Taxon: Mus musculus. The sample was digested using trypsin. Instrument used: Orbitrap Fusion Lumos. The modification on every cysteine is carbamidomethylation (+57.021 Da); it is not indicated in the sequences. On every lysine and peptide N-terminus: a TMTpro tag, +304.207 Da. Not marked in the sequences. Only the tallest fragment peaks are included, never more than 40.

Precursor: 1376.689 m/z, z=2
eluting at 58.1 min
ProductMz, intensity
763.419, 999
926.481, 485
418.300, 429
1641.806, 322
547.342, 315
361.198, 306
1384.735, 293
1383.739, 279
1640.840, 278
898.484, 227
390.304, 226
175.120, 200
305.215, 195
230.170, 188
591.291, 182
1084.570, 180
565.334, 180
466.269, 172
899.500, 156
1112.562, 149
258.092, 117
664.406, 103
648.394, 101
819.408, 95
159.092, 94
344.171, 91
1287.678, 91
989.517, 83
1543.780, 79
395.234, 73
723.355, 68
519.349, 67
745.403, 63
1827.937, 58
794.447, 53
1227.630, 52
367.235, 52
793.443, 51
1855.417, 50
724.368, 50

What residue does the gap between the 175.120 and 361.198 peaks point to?
They sit 186.078 apart, and that matches tryptophan (W) (residue mass 186.079).

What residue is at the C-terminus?
That is arginine (R).

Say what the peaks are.
y1: 175.120
y2: 361.198
y4: 591.291
y6: 819.408
y8: 989.517
y12: 1383.739
y13: 1543.780
y14: 1640.840
b1: 418.300
b2: 547.342
b3: 648.394
b4: 763.419
b5: 926.481
b6: 1112.562
y2-NH3: 344.171
y9-H2O: 1084.570
b4-H2O: 745.403
a1: 390.304
a2: 519.349
a5: 898.484
internal PC: 258.092
internal PPSL: 395.234
internal PPSLA: 466.269
internal PPSLAV: 565.334
imm(W): 159.092
intact tag: 305.215
y12 iso1: 1384.735

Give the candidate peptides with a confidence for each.
1. IETDYWPCPPSLAVVETEWR 99%